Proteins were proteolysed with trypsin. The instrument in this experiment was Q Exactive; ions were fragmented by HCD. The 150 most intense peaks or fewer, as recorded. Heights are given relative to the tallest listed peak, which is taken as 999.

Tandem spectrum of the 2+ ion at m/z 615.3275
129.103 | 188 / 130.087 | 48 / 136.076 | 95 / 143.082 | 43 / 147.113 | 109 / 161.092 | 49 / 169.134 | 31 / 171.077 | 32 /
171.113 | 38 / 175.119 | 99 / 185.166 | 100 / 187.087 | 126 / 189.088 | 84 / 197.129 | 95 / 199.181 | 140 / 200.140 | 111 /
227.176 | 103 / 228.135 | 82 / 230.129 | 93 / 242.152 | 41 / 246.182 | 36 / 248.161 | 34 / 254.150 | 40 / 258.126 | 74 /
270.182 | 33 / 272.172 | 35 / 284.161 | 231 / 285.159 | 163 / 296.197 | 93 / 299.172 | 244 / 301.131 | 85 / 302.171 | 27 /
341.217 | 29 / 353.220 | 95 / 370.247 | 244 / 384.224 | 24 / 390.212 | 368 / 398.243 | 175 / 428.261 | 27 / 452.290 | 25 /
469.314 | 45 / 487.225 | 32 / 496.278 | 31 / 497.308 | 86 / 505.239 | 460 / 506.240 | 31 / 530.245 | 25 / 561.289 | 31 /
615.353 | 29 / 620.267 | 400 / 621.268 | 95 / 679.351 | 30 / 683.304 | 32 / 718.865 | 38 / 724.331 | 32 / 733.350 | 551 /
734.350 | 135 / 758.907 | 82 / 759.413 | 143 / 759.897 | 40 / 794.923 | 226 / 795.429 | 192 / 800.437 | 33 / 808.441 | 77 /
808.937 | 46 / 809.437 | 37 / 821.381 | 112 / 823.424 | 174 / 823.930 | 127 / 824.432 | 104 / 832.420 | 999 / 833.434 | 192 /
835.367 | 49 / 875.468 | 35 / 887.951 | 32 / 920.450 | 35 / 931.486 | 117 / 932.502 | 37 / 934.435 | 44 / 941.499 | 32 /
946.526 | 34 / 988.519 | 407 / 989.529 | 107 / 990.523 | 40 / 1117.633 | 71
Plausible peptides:
* GALGVVLDN(+0.98)GSAR [0.99]
Modified residues: deamidation on N9; Explained intensity: 53%; Backbone bonds with an ion: 8 of 12; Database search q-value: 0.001; Measured neutral mass: 1228.640 Da
Labelled peaks: 175.119 = y1 | 390.212 = y4 | 505.239 = y5 | 620.267 = y6 | 733.350 = y7 | 832.420 = y8 | 931.486 = y9 | 988.519 = y10 | 242.152 = b3 | 299.172 = b4 | 398.243 = b5 | 497.308 = b6 | 487.225 = y5-H2O | 823.424 = b9-NH3 | 370.247 = a5 | 469.314 = a6 | 171.113 = int(LG) | 270.182 = int(LGV) | 341.217 = int(ALGV) | 506.240 = y5 iso1 | 621.268 = y6 iso1 | 734.350 = y7 iso1 | 824.432 = b9-NH3 iso1 | 989.529 = y10 iso1